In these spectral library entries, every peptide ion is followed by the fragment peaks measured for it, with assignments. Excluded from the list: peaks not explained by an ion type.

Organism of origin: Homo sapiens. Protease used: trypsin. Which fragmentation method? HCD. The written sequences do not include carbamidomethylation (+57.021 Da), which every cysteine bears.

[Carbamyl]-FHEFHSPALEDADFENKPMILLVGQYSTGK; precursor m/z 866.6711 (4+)
101.072 [122] "imm(Q)"; 110.072 [218] "imm(H)"; 120.081 [447] "imm(F)"; 129.103 [438] "y1-H2O"; 136.076 [262] "imm(Y)"
147.113 [243] "y1"; 204.135 [127] "y2"; 229.102 [151] "internal-PM"; 243.146 [129] "internal-NK"; 292.130 [180] "internal-QY"
305.182 [149] "y3"; 328.141 [112] "b2"; 342.185 [171] "internal-PMI"; 392.215 [190] "y4"; 414.676 [132] "b6^2+"
457.184 [136] "b3"; 498.721 [506] "b8^2+"; 555.273 [257] "y5"; 619.785 [168] "b10^2+"; 677.297 [343] "b11^2+"
740.359 [1000] "y7"; 770.330 [250] "b13^2+"; 828.344 [231] "b6"; 839.429 [707] "y8"; 952.513 [394] "y9"
1065.600 [258] "y10"; 1291.714 [516] "y12-H2O"; 1406.778 [317] "y13"
Estimated confidence: near certain

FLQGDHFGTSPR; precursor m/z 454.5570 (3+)
101.071 [49] "imm(Q)"; 110.071 [88] "imm(H)"; 120.080 [1000] "imm(F)"; 158.092 [10] "y1-NH3"; 175.118 [28] "y1"
233.164 [490] "a2"; 242.149 [29] "internal-LQ"; 253.092 [18] "internal-DH"; 255.144 [62] "y2-NH3"; 257.138 [12] "internal-HF-CO"
261.159 [74] "b2"; 272.171 [48] "y2"; 285.133 [17] "internal-HF"; 301.113 [13] "internal-QGD"; 310.113 [53] "internal-GDH"
359.202 [49] "y3"; 401.202 [142] "y7^2+"; 438.172 [18] "internal-QGDH"; 457.181 [13] "internal-GDHF"; 458.715 [33] "y8^2+"
460.249 [47] "y4"; 478.220 [36] "y9-H2O^2+"; 487.226 [165] "y9^2+"; 499.260 [14] "y5-H2O"; 517.270 [370] "y5"
542.249 [442] "y10-H2O^2+"; 542.743 [664] "y10-NH3^2+"; 551.254 [141] "y10^2+"; 598.792 [14] "y11-H2O^2+"; 607.797 [173] "y11^2+"
664.339 [320] "y6"; 670.328 [12] "a6"; 698.324 [18] "b6"; 801.398 [79] "y7"; 916.424 [29] "y8"
973.445 [84] "y9"
Estimated confidence: near certain

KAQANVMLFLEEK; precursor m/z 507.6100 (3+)
104.053 [668] "imm(M)"; 120.081 [1000] "imm(F)"; 129.103 [544] "y1-H2O"; 130.087 [284] "y1-NH3"; 147.113 [446] "y1"
183.113 [103] "b2-NH3"; 200.140 [237] "b2"; 215.140 [214] "internal-LE-CO"; 233.165 [359] "internal-LF-CO"; 243.134 [181] "internal-LE"
258.145 [309] "y2-H2O"; 261.160 [385] "internal-LF"; 276.156 [363] "y2"; 387.188 [395] "y3-H2O"; 390.203 [103] "internal-FLE"
399.237 [106] "b4"; 405.199 [249] "y3"; 496.252 [406] "b5-NH3"; 513.279 [273] "b5"; 518.283 [460] "y4"
584.352 [150] "a6"; 595.321 [259] "b6-NH3"; 612.347 [840] "b6"; 665.351 [603] "y5"; 743.387 [238] "b7"
778.435 [565] "y6"; 909.476 [130] "y7"
Estimated confidence: near certain